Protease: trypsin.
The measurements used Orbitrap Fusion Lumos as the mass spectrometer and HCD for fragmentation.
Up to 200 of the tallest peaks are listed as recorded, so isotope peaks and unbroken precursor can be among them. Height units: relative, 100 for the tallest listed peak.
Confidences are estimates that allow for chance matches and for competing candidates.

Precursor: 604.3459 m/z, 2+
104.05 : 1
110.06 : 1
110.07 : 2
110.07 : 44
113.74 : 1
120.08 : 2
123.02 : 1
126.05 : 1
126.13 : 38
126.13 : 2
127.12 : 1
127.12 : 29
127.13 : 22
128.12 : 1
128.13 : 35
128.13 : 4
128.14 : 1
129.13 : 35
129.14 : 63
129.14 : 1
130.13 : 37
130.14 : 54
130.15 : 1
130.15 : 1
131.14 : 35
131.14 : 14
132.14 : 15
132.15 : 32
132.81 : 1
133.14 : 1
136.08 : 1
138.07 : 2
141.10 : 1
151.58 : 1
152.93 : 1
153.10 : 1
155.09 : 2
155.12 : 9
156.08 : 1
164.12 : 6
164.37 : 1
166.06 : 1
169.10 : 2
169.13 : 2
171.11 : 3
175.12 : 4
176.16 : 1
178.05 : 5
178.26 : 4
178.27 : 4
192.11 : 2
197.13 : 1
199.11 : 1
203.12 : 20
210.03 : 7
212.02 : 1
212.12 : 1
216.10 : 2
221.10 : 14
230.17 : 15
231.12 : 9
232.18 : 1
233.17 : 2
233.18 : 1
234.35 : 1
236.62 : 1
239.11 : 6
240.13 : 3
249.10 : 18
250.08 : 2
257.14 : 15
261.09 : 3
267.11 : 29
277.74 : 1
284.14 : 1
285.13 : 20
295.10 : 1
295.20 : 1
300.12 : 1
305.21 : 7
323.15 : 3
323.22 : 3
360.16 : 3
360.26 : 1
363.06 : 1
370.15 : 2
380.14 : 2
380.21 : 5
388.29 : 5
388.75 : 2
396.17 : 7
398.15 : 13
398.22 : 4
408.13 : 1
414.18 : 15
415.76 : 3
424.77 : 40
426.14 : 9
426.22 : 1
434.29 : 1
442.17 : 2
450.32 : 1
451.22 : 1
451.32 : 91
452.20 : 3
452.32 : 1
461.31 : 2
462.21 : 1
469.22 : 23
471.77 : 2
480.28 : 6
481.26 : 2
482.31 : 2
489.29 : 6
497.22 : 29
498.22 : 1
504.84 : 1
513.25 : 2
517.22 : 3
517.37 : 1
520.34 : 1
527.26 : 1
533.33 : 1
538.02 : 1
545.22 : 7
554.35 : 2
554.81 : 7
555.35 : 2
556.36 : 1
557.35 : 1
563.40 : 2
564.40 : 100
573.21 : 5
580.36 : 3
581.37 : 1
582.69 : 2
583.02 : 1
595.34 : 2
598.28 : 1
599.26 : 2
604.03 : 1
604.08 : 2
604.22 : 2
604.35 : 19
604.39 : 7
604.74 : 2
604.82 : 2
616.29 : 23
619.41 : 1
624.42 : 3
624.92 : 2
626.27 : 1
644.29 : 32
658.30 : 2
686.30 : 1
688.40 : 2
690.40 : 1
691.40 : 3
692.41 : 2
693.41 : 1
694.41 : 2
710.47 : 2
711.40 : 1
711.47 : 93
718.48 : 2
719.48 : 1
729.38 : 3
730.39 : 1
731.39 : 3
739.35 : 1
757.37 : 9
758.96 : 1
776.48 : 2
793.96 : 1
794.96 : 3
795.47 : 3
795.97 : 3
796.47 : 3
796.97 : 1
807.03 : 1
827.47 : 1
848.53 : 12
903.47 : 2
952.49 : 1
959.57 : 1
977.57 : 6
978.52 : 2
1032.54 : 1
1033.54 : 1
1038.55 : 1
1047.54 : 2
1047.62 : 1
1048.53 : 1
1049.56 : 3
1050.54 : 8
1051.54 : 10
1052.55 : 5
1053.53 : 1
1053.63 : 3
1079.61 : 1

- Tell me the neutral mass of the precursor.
  (m/z − 1.00728) × 2 = 1206.677 Da.

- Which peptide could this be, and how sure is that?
  VMEHFIK[+304.2071] - firm, 98%

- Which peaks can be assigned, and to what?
  imm M = 104.05, imm H = 110.07, imm F = 120.08, reporter ion = 126.13, reporter ion = 126.13, reporter ion = 127.12, reporter ion = 127.12, reporter ion = 127.13, reporter ion = 128.12, reporter ion = 128.13, reporter ion = 128.13, reporter ion = 128.14, reporter ion = 129.13, reporter ion = 129.14, reporter ion = 129.14, reporter ion = 130.13, reporter ion = 130.14, reporter ion = 130.15, reporter ion = 131.14, reporter ion = 131.14, reporter ion = 132.14, reporter ion = 132.15, reporter ion = 133.14, a2 = 203.12, b2 = 231.12, internal EH-CO = 239.11, internal EH-H2O = 249.10, internal HF-CO = 257.14, internal ME = 261.09, internal EH = 267.11, internal HF = 285.13, tag ion = 305.21, b3 = 360.16, internal MEH-H2O = 380.14, internal EHF-H2O = 396.17, internal MEH = 398.15, internal HFI = 398.22, internal EHF = 414.18, y4++ = 424.77, y1-NH3 = 434.29, y1 = 451.32, y1 M+1 = 452.32, a4 = 469.22, y5-H2O++ = 480.28, y5++ = 489.29, b4 = 497.22, b4 M+1 = 498.22, internal EHFI = 527.26, internal MEHF = 545.22, y6++ = 554.81, y2 = 564.40, p-H2O++ = 595.34, p++ = 604.35, a5 = 616.29, b5-H2O = 626.27, b5 = 644.29, y3 = 711.47, a6 = 729.38, b6 = 757.37, y4 = 848.53, y5-H2O = 959.57, y5 = 977.57

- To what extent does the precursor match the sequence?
  Expected m/z 604.3451; deviation +1.4 ppm.

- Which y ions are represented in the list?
  y1, y2, y3, y4, y5 and y6.

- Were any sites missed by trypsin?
  The peptide contains none.

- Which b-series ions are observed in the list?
  b2, b3, b4, b5 and b6.